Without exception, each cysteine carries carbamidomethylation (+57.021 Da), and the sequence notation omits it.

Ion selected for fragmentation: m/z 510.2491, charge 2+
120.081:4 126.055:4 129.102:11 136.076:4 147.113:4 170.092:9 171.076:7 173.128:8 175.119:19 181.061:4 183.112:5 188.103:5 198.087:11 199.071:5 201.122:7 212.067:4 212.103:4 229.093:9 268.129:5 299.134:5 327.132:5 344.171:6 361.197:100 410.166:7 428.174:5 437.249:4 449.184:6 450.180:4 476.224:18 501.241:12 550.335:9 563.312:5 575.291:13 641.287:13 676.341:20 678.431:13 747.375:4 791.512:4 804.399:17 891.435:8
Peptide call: QSGATVDWR
Estimated confidence: almost certain
Chemical formula: C43H66N14O15 | Calculated mass: 1018.4832 Da | Precursor error: +0.4 ppm | Cleavages seen: 8 of 8 | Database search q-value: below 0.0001 | Measured neutral mass: 1018.484 Da | Order not fixed by the main ion series: none
Fragment annotation:
  173.128 internal-TV-CO
  175.119 y1
  183.112 internal-TV-H2O
  188.103 a2
  198.087 b2-H2O
  199.071 b2-NH3
  201.122 internal-TV
  327.132 b4-NH3
  344.171 y2-NH3
  361.197 y2
  428.174 b5-NH3
  476.224 y3
  501.241 parent-H2O²⁺
  575.291 y4
  641.287 b7-H2O
  676.341 y5
  747.375 y6
  804.399 y7
  891.435 y8

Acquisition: Peptides were produced with trypsin as the protease. Fragment spectra were generated by HCD and measured on Q Exactive.